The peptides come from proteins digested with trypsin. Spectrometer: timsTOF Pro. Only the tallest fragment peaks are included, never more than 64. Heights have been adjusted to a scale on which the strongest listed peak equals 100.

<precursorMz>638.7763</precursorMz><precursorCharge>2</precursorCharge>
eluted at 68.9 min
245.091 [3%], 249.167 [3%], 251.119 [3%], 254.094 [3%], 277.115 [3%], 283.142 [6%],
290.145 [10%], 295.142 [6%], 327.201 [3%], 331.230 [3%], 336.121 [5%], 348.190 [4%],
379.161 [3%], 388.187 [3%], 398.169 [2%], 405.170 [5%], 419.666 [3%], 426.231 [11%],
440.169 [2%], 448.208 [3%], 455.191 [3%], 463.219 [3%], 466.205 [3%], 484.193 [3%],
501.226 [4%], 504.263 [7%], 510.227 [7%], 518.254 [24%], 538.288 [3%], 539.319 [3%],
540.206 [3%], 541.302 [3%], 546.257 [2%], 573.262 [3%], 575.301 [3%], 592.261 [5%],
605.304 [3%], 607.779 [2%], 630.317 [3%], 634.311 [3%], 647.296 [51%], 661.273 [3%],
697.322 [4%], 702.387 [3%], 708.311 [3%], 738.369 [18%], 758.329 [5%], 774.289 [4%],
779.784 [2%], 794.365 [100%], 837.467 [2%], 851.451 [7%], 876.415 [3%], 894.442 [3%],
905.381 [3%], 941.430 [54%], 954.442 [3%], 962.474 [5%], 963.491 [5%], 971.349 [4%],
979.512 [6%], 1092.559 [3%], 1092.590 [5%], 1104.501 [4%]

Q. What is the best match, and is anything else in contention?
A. GDYFFELDDR [confident]

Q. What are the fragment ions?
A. 290.145 = y2, 405.170 = y3, 518.254 = y4, 647.296 = y5, 794.365 = y6, 941.430 = y7, 1104.501 = y8, 336.121 = b3, 501.226 = y4-NH3, 277.115 = internal-FE, 295.142 = internal-FF

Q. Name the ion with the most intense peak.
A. m/z 794.365 = y6; the last 6 residues (FELDDR), charge 1+.

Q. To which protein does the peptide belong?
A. Complement system-related protein VTNB-2 (A0A5Q2U899, Cyprinus carpio), residues 133 to 142 (shared; other genes: 1).